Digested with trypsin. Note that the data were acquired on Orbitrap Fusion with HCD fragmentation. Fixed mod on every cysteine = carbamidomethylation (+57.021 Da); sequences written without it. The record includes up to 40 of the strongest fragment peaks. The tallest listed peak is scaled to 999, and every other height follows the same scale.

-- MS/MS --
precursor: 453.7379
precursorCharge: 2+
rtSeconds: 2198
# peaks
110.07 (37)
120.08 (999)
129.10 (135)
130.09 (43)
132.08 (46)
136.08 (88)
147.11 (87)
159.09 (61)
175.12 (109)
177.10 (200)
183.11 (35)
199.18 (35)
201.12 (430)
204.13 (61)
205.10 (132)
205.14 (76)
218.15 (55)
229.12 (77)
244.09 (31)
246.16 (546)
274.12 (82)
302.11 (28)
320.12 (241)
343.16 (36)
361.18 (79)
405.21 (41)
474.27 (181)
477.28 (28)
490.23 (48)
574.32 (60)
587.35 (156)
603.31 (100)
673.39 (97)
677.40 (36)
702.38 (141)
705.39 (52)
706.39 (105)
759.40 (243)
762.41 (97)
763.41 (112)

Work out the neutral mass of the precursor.
905.461 Da [(m/z − 1.00728) × 2].

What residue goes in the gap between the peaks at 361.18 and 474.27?
The separation is 113.09, consistent with leucine or isoleucine (L/I) at residue mass 113.08.

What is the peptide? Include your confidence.
FGDILDAR, 99%

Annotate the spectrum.
120.08 is immonium F, 175.12 is y1+, 177.10 is a2+, 201.12 is internal DI-CO, 205.10 is b2+, 229.12 is internal DI, 246.16 is y2+, 302.11 is b3-H2O+, 320.12 is b3+, 361.18 is y3+, 474.27 is y4+, 587.35 is y5+, 702.38 is y6+, 759.40 is y7+

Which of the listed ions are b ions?
b2 and b3.